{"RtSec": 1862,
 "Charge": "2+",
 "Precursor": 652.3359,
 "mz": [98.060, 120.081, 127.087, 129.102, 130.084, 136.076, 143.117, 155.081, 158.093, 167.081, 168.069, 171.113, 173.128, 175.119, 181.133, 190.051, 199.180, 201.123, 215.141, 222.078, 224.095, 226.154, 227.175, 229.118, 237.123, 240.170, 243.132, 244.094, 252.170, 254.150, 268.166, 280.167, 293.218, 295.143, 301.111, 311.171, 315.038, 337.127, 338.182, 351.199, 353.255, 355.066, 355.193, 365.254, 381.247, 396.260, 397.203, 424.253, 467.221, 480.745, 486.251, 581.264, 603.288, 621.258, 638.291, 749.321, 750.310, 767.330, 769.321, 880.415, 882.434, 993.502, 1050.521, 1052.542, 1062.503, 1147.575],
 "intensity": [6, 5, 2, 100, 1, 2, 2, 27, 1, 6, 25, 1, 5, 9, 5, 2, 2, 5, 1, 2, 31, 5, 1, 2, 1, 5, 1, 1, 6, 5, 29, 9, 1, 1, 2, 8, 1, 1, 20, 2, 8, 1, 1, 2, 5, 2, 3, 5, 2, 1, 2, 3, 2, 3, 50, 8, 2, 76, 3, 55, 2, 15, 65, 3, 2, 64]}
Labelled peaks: a1 at 129.102 | y6 at 767.330 | y9 at 1050.521 | y10 at 1147.575 | y7 at 880.415 | y5 at 638.291 | int. PGL at 268.166 | int. PG at 155.081 | y2 at 338.182 | y8 at 993.502 | y1 at 175.119 | b3 at 311.171 | y6-H2O at 749.321 | a2 at 226.154 | int. PGLI at 381.247 | b2 at 254.150 | b4 at 424.253 | y5-NH3 at 621.258 | y4 at 581.264 | imm(Y) at 136.076 | y6-NH3 at 750.310 | int. LI-CO at 199.180 | y3 at 467.221 | a4 at 396.260 | int. PG-CO at 127.087 | int. GL-CO at 143.117 | int. EGN at 301.111 | y1-NH3 at 158.093 | int. NE at 244.094 | int. IE at 243.132 | int. GL at 171.113 | int. IE-CO at 215.141 | int. LI at 227.175
Candidate sequences:
- [+57.0215]-VPGLIEGNEYR - 0.85
Formula: C57H90N16O19; Monoisotopic mass: 1302.6568 Da; Precursor error: +0.3 ppm; Backbone bonds with an ion: 10 of 10; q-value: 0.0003; Observed mass: 1302.657 Da; Residues whose order the peaks leave open: none

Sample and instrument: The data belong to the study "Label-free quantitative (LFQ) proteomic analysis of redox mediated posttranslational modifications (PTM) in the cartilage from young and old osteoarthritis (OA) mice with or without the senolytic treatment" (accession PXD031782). Sample from Mus musculus. Recorded for this sample: strain: C57BL/6; material: knee joint cartilage; health: osteoarthritis (anterior cruciate ligament transection). Peptides were produced with trypsin as the protease. Recorded on Q Exactive HF.